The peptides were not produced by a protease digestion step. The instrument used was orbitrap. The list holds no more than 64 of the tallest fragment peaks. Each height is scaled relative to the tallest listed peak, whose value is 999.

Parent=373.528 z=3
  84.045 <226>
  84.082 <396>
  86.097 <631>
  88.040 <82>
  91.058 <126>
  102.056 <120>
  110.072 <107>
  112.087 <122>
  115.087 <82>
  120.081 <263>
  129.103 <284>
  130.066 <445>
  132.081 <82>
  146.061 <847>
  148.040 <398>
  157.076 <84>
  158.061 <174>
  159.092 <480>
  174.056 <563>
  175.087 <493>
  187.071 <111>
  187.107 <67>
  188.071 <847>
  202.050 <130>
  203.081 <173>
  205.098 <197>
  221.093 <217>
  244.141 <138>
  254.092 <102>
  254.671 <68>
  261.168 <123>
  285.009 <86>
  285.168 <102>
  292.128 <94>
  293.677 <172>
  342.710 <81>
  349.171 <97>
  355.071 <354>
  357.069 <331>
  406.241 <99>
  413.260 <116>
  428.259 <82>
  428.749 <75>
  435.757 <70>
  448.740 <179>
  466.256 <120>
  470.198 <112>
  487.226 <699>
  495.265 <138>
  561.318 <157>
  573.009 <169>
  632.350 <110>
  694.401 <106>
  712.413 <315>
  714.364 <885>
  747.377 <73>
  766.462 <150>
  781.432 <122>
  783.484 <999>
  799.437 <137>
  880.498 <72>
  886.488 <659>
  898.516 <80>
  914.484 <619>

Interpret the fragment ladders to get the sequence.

Since the precursor at m/z 373.528 has charge 3+, its neutral mass is 1117.562 Da.

Take water plus a proton (19.018) as the start and read the y series from the C-terminus:
y1 205.098: +186.080 = W
y2 292.128: +87.030 = S
y4 561.318: +269.190 = a mass that would fit L/I + R
y5 632.350: +71.032 = A
y6 747.377: +115.027 = D
Interval from the last y ion to the full peptide (MH+): 371.19 = a gap, not read here

For the b series, read from the N-terminus and start from a proton (1.007):
b2 244.141: +243.134 = a mass that would fit D + K, or R + S
b4 487.226: +243.085 = a mass that would fit D + Q, or E + N, or G + W
b6 714.364: +227.138 = a mass that would fit A + R, or L/I + N, or Q + V
b8 914.484: +200.120 = a mass that would fit L/I + S, or T + V
From: last b ion; to: whole peptide (MH+ - H2O); difference: 186.07 = W

b 244.141 plus y 747.377 differs from the neutral mass plus two protons by 128.06 = Q
b 714.364 plus y 561.318 differs from the neutral mass plus two protons by 156.11 = R
b 714.364 plus y 292.128 differs from the neutral mass plus two protons by 113.08 = L/I

Putting the steps together: [243.134 Da]QDARLSW. This is not a full sequence. Each L may be isoleucine.

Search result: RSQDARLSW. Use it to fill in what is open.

243.134 = RS (calculated 243.133)
Total: 1117.563 Da calculated, 1117.562 Da from the precursor.

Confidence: secure
Annotated peaks:
84.045  immonium Q-NH3
86.097  immonium L/I
88.040  immonium D
112.087  immonium R-NH3
159.092  immonium W
205.098  y_1
244.141  b_2
292.128  y_2
349.171  b_6-NH3(2+)
428.259  int(ARLS)
448.740  b_8-H2O(2+)
470.198  b_4-NH3
487.226  b_4
561.318  y_4
632.350  y_5
714.364  b_6
747.377  y_6
886.488  a_8
914.484  b_8